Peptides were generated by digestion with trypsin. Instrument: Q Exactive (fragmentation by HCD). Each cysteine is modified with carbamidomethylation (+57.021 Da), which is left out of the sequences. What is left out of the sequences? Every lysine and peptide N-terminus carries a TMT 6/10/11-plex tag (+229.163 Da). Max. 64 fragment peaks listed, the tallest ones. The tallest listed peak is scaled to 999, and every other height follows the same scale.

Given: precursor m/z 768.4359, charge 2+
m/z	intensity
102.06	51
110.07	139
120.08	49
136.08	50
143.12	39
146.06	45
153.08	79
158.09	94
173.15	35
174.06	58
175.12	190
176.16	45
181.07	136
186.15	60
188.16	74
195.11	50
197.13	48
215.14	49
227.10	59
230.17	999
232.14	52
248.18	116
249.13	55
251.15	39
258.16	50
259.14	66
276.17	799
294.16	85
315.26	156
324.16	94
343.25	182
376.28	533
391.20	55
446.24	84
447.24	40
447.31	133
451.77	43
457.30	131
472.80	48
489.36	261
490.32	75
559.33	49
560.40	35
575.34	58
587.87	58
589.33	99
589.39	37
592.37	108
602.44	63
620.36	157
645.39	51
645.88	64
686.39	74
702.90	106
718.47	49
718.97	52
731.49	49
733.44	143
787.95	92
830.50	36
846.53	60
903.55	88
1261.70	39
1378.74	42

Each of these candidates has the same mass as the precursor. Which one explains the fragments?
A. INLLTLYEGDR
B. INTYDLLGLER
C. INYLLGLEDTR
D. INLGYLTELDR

Answer: C
b and y ions that find a matching peak: 3 for A, 3 for B, 9 for C and 4 for D.

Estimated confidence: high
Explained peaks: E immonium (102.06) | Y immonium (136.08) | y(1)-NH3+ (158.09) | y(1)+ (175.12) | whole tag (230.17) | y(2)-H2O+ (258.16) | y(2)-NH3+ (259.14) | y(2)+ (276.17) | a(1)+ (315.26) | b(1)+ (343.25) | y(3)+ (391.20) | b(2)+ (457.30) | a(3)+ (592.37) | b(3)+ (620.36) | b(4)+ (733.44) | b(5)+ (846.53) | b(6)+ (903.55)